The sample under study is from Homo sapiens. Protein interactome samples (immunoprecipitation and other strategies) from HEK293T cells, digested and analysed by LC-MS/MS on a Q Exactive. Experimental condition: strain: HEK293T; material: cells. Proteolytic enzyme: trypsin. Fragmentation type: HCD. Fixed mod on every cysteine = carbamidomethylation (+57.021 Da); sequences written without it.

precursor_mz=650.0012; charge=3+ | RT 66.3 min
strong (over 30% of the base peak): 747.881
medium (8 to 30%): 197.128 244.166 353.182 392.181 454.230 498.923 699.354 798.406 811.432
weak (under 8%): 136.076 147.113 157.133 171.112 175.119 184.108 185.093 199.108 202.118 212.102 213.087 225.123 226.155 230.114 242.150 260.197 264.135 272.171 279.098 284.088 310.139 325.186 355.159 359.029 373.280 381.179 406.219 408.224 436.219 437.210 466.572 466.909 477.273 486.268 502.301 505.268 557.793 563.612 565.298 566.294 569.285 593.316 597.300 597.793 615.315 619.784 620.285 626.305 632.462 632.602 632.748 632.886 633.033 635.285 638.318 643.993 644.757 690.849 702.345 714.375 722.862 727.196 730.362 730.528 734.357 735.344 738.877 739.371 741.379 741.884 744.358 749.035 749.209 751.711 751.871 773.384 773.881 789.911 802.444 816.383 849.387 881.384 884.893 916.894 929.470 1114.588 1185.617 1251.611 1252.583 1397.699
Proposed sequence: [-17.0265]-QIQTPPDAGKLNSENQPK (very high, 99%)
Mods: cyclisation to pyroglutamate on the N-terminus
Formula: C83H134N24O30
Explained intensity: 59%
Cleavages seen: 13 of 17
Protein: Transcription initiation factor TFIID subunit 3 (TAF3, Q5VWG9)
Organism: Homo sapiens
Observed mass: 1946.982 Da
Residues whose order the peaks leave open: Q1-I2, P6-D7, G9-K10, N15-Q16
Peak assignments: {"147.113": "y1", "171.112": "int(TP-CO)", "185.093": "int(PD-CO)", "197.128": "a2", "199.108": "int(TP)", "202.118": "int(QT-CO)", "212.102": "int(QT-H2O)", "213.087": "int(PD)", "225.123": "b2", "226.155": "y2-H2O", "230.114": "int(QT)", "242.150": "int(IQ)", "244.166": "y2", "310.139": "int(PPD)", "325.186": "a3", "353.182": "b3", "381.179": "int(PPDA)", "436.219": "b4-H2O", "454.230": "b4", "486.268": "y4", "557.793": "y10(2+)", "566.294": "int(PPDAGK)", "593.316": "y11(2+)", "597.300": "y5-H2O", "615.315": "y5", "643.993": "precursor-H2O(3+)", "690.849": "y13-NH3(2+)", "699.354": "y13(2+)", "702.345": "y6", "722.862": "b14-H2O(2+)", "738.877": "y14-H2O(2+)", "739.371": "y14-NH3(2+)", "747.881": "y14(2+)", "798.406": "y15(2+)", "816.383": "y7", "929.470": "y8", "1114.588": "y10", "1185.617": "y11", "1397.699": "y13"}